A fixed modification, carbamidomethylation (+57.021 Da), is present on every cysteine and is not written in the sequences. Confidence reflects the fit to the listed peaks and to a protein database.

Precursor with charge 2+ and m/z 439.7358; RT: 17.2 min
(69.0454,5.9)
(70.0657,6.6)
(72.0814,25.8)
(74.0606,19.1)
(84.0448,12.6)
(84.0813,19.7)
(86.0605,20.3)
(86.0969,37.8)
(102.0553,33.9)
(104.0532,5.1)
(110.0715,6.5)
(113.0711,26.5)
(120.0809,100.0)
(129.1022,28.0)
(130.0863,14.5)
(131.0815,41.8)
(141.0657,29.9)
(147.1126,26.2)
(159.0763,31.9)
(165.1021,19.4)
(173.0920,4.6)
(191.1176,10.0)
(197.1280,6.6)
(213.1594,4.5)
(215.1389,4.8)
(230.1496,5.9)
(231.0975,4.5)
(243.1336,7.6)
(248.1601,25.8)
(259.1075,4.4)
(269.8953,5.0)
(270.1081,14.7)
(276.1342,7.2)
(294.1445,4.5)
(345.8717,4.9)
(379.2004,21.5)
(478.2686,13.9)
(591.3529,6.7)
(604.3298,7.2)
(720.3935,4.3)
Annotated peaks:
72.0814: Imm-V
74.0606: Imm-T
84.0448: Imm-E-H2O
84.0813: Imm-K-NH3
86.0969: Imm-L/I
102.0553: Imm-E
104.0532: Imm-M
129.1022: y(1)-H2O
130.0863: y(1)-NH3
131.0815: a(2)
141.0657: b(2)-H2O
147.1126: y(1)
159.0763: b(2)
213.1594: internal LV
215.1389: internal EL-CO
230.1496: y(2)-H2O
231.0975: internal TE
243.1336: internal EL
248.1601: y(2)
270.1081: b(3)-H2O
379.2004: y(3)
478.2686: y(4)
591.3529: y(5)
720.3935: y(6)
Call: GTELVMTK, 99%
Modified residues: none | Error: -1.0 ppm | Explained intensity: 65% | Backbone bonds with an ion: 6 of 7 | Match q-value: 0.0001 | From protein: Arginine/ornithine periplasmic binding protein-dependent transporter (aotJ, B6EH61) | Protein's organism: Aliivibrio salmonicida | Measured neutral mass: 877.457 Da | Residues the ladder does not order: G1-T2

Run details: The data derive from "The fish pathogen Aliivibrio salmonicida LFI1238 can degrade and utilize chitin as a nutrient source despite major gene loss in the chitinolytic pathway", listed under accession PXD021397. The sample analysed here came from Aliivibrio salmonicida LFI1238. Sample details: strain: LFI1238; medium: minimal medium with 1% beta-chitin as sole carbon source; time: mid-exponential phase. Protease for the digest: trypsin. Tandem mass spectra were obtained on Q Exactive by means of HCD fragmentation.